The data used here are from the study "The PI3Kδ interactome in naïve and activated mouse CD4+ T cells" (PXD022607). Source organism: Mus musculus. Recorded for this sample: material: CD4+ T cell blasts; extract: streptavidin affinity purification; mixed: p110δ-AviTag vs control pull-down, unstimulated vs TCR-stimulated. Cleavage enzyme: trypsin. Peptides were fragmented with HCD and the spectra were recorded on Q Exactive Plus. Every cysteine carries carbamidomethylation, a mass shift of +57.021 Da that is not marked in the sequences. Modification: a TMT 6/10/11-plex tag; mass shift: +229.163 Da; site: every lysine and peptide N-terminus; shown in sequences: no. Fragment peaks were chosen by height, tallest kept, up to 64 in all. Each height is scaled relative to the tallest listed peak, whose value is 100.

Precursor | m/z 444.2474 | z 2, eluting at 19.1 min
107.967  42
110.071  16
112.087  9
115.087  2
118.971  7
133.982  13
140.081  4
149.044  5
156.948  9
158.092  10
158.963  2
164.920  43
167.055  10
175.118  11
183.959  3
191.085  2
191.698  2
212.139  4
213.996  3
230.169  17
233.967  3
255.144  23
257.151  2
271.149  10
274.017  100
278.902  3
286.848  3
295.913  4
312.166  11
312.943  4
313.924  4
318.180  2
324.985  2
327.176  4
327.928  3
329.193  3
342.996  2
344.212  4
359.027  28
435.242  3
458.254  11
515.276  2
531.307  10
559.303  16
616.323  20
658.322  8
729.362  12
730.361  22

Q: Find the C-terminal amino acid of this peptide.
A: Arginine, i.e. R.

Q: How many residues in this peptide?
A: It has 7 residues.

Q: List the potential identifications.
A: GGNTGPR [probable]

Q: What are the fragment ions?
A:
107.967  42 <unknown>
110.071  16 <unknown>
112.087  9 <immonium R-NH3>
115.087  2 <unknown>
118.971  7 <unknown>
133.982  13 <unknown>
140.081  4 <unknown>
149.044  5 <unknown>
156.948  9 <unknown>
158.092  10 <y1-NH3>
158.963  2 <unknown>
164.920  43 <unknown>
167.055  10 <unknown>
175.118  11 <y1>
183.959  3 <unknown>
191.085  2 <unknown>
191.698  2 <unknown>
212.139  4 <unknown>
213.996  3 <unknown>
230.169  17 <whole tag>
233.967  3 <unknown>
255.144  23 <y2-NH3>
257.151  2 <unknown>
271.149  10 <unknown>
274.017  100 <unknown>
278.902  3 <unknown>
286.848  3 <unknown>
295.913  4 <unknown>
312.166  11 <y3-NH3>
312.943  4 <unknown>
313.924  4 <unknown>
318.180  2 <unknown>
324.985  2 <unknown>
327.176  4 <unknown>
327.928  3 <unknown>
329.193  3 <y3>
342.996  2 <unknown>
344.212  4 <b2>
359.027  28 <unknown>
435.242  3 <p-H2O^2>
458.254  11 <b3>
515.276  2 <unknown>
531.307  10 <a4>
559.303  16 <b4>
616.323  20 <b5>
658.322  8 <unknown>
729.362  12 <unknown>
730.361  22 <unknown>

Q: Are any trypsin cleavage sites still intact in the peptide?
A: The peptide contains none.